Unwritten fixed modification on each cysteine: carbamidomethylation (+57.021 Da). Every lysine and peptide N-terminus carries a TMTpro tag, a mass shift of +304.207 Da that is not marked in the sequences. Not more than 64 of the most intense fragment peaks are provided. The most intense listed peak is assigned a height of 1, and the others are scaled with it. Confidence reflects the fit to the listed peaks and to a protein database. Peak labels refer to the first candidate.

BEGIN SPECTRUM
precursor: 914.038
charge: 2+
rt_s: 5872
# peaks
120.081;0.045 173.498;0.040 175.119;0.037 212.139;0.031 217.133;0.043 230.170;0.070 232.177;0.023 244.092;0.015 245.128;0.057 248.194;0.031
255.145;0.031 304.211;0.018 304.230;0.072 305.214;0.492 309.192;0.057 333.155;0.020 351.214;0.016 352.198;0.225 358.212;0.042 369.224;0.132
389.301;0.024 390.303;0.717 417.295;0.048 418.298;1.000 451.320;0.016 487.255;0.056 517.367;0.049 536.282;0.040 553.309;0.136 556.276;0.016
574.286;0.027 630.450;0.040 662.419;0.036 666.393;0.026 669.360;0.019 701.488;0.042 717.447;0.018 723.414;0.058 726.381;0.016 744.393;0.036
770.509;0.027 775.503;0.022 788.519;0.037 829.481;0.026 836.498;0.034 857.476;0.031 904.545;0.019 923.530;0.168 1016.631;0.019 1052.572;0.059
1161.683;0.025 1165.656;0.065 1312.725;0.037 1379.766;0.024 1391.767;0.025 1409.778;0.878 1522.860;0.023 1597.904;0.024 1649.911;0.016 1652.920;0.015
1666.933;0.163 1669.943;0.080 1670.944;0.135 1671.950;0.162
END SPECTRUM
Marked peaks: 175.12 [y1+], 369.22 [y3+], 553.31 [y5+], 666.39 [y6+], 723.41 [y7+], 836.50 [y8+], 923.53 [y9+], 1052.57 [y10+], 1165.66 [y11+], 1312.73 [y12+], 1409.78 [y13+], 418.30 [b1+], 662.42 [b3+], 775.50 [b4+], 904.55 [b5+], 1161.68 [b8+], 255.15 [y2-NH3+], 351.21 [y3-H2O+], 352.20 [y3-NH3+], 536.28 [y5-NH3+], 1391.77 [y13-H2O+], 390.30 [a1+], 217.13 [PF-CO internal], 245.13 [PF internal], 358.21 [PFL internal], 487.26 [PFLE internal], 574.29 [PFLES internal], 120.08 [Imm-F], 305.21 [tag ion]
Assignment: IPFLESLGLPSPPR (confident)
Mods: only the fixed ones; Intensity explained: 75%; Neutral mass: 1826.061 Da; Order taken from the database: P10-S11

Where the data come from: The sample originates from Rattus norvegicus. Proteins were proteolysed with trypsin. For these measurements the instrument was Orbitrap Fusion and fragmentation was done by HCD.